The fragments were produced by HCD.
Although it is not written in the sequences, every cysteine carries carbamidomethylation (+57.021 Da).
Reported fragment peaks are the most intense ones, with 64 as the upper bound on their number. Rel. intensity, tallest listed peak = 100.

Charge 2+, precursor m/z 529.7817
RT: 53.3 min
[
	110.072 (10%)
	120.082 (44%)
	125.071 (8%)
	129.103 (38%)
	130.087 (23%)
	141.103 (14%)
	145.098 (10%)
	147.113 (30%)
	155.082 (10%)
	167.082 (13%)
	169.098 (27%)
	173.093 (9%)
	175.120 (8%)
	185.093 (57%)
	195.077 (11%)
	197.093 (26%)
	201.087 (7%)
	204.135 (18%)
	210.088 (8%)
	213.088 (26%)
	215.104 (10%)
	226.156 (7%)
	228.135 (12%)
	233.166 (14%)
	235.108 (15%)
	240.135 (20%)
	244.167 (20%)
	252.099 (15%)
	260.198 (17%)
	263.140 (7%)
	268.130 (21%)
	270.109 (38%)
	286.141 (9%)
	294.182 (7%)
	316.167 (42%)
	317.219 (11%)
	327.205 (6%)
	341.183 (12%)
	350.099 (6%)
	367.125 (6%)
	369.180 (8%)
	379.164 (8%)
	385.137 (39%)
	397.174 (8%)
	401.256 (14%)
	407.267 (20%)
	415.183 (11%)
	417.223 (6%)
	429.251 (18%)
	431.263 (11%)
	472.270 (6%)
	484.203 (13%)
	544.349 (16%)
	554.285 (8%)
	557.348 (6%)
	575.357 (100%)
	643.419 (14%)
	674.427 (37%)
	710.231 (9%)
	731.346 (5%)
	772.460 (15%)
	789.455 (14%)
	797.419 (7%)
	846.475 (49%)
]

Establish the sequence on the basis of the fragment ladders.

Precursor neutral mass is 1057.549 Da (m/z 529.7817, charge state 2+).

Reading from the C-terminal end, the y series starts at water plus a proton (19.018):
y1 147.113: +128.095 = K
y2 260.198: +113.085 = L/I
y3 407.267: +147.069 = F
y5 575.357: +168.090 = a gap that fits A + P (order open)
y6 674.427: +99.070 = V
y7 789.455: +115.028 = D
y8 846.475: +57.020 = G
Subtract the last y ion from the whole peptide (MH+): 212.08 = a gap that fits D + P (order open)

b fragments, read from the N-terminus, starting with one proton (1.007):
b2 213.088: +212.081 = a gap that fits D + P (order open)
b3 270.109: +57.021 = G
b4 385.137: +115.028 = D
b5 484.203: +99.066 = V

Reading, N- to C-terminus: (212.081 Da)GDV(168.090 Da)FLK (unresolved stretches are given as masses). Each L may be isoleucine.

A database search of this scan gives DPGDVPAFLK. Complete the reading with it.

Gap 212.081 -> DP (212.080)
Gap 168.090 -> PA (168.090)
Calculated mass 1057.544 Da; observed 1057.549 Da.

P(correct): 99%
Explained peaks:
- 575.36: y5
- 185.09: a2
- 846.48: y8
- 120.08: immonium F
- 316.17: internal PAF
- 385.14: b4
- 270.11: b3
- 129.10: y1-18
- 674.43: y6
- 147.11: y1
- 169.10: internal PA
- 213.09: b2
- 130.09: y1-17
- 407.27: y3
- 429.25: internal PAFL
- 260.20: y2
- 252.10: b3-18
- 141.10: internal PA-28
- 789.46: y7
- 484.20: b5
- 195.08: b2-18
- 215.10: internal DV
- 155.08: internal PG
- 369.18: internal PGDV
- 472.27: y9(2+)
- 367.13: b4-18